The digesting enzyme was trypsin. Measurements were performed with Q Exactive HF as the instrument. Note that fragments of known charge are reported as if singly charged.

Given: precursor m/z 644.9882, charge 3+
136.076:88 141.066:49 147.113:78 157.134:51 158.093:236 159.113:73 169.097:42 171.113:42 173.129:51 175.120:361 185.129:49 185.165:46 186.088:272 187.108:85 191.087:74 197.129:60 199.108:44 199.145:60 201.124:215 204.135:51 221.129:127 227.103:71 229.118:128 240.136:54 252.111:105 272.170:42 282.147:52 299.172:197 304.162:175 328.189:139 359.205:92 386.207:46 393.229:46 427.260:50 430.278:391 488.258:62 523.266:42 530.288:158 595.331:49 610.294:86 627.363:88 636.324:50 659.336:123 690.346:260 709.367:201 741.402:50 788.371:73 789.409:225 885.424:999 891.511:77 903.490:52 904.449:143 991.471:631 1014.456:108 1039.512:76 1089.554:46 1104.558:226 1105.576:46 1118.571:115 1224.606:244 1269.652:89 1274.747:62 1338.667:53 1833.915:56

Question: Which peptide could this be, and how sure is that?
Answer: VSSALHNPLEPEEHFAR
Reliability: almost certain, 99%
Other possibilities: none close

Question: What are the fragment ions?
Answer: y1-NH3 (158.093), a2 (159.113), b2-H2O (169.097), y1 (175.120), b2 (187.108), y3 (393.229), y4 (530.288), b6 (595.331), y5 (659.336), b7 (709.367), y6 (788.371), y7 (885.424), y8 (1014.456), y10 (1224.606), y11 (1338.667), y16 (1833.915)